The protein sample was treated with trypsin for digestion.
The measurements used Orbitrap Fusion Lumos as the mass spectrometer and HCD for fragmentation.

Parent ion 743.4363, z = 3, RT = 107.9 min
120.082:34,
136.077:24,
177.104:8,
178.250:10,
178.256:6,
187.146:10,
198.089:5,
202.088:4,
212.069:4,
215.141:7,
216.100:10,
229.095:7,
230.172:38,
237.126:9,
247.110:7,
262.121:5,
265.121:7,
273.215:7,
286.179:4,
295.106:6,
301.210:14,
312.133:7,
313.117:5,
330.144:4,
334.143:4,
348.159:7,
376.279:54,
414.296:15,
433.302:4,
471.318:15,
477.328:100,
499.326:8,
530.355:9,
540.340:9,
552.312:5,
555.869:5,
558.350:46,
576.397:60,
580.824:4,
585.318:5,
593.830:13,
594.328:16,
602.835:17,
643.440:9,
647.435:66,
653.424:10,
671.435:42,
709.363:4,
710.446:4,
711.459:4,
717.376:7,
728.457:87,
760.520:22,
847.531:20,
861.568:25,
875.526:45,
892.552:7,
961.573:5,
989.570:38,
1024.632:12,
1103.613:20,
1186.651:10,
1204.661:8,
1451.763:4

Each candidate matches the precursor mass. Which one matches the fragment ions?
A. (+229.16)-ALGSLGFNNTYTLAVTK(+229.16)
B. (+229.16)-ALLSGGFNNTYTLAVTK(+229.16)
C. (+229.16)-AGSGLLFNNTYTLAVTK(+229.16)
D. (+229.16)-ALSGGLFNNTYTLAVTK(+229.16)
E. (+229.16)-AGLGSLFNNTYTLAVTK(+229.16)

The answer is A, (+229.16)-ALGSLGFNNTYTLAVTK(+229.16). b and y ions matched: 17 for A, 15 for B, 13 for C, 15 for D and 14 for E.

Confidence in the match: 99%
Annotated peaks: 376.279 (y1), 477.328 (y2), 576.397 (y3), 647.435 (y4), 760.520 (y5), 861.568 (y6), 1024.632 (y7), 301.210 (b1), 414.296 (b2), 471.318 (b3), 558.350 (b4), 671.435 (b5), 728.457 (b6), 875.526 (b7), 989.570 (b8), 1103.613 (b9), 1204.661 (b10), 540.340 (b4-H2O), 653.424 (b5-H2O), 710.446 (b6-H2O), 1186.651 (b10-H2O), 1451.763 (b12-NH3), 273.215 (a1), 530.355 (a4), 643.440 (a5), 847.531 (a7), 961.573 (a8), 187.146 (internal-TL-CO), 198.089 (internal-NT-H2O), 215.141 (internal-TL), 216.100 (internal-NT), 229.095 (internal-NN), 237.126 (internal-TY-CO), 247.110 (internal-TY-H2O), 262.121 (internal-FN), 265.121 (internal-TY), 286.179 (internal-TLA), 312.133 (internal-NNT-H2O), 330.144 (internal-NNT), 120.082 (imm(F)), 136.077 (imm(Y)), 230.172 (whole tag)